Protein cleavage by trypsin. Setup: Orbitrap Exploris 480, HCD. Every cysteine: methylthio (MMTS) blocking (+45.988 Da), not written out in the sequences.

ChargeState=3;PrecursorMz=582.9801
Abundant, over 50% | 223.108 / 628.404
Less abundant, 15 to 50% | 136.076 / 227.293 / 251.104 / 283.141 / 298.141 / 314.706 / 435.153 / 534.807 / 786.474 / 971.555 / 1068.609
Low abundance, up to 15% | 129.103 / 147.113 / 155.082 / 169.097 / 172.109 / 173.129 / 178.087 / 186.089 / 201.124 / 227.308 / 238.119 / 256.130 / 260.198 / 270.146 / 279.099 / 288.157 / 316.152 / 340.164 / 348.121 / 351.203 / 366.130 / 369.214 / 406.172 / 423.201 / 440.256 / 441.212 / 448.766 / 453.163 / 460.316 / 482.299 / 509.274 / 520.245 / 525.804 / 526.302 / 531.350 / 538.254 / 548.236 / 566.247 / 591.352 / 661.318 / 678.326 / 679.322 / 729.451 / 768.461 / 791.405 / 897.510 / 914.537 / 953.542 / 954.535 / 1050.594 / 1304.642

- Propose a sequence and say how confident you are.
  SYDSILPGQGTPASILK
Match confidence: 99%

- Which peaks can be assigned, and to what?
  y1-H2O at 129.103 | imm(Y) at 136.076 | y1 at 147.113 | internal-PG at 155.082 | internal-PA at 169.097 | internal-SI-CO at 173.129 | internal-GQ at 186.089 | internal-SI at 201.124 | a2 at 223.108 | internal-GTP-H2O at 238.119 | b2 at 251.104 | internal-GTP at 256.130 | y2 at 260.198 | internal-TPA at 270.146 | internal-YD at 279.099 | internal-PGQ at 283.141 | internal-DSI-H2O at 298.141 | y6++ at 314.706 | internal-DSI at 316.152 | internal-PGQG at 340.164 | b3-H2O at 348.121 | b3 at 366.130 | internal-PASI at 369.214 | b4-H2O at 435.153 | internal-PGQGT at 441.212 | y9-H2O++ at 448.766 | b4 at 453.163 | y4 at 460.316 | internal-PASIL at 482.299 | y11-H2O++ at 525.804 | y11-H2O++ isotope at 526.302 | y5 at 531.350 | y11++ at 534.807 | a5 at 538.254 | b5-H2O at 548.236 | b5 at 566.247 | y12++ at 591.352 | y6 at 628.404 | b6-H2O at 661.318 | y7 at 729.451 | y8-H2O at 768.461 | y8 at 786.474 | y9-NH3 at 897.510 | y9 at 914.537 | y10-H2O at 953.542 | y10-NH3 at 954.535 | y10 at 971.555 | y11-H2O at 1050.594 | y11 at 1068.609

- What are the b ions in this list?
  b2, b3, b4 and b5.

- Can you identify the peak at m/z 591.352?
  At m/z 591.352: y12++, corresponding to the last 12 residues (LPGQGTPASILK), charge 2+.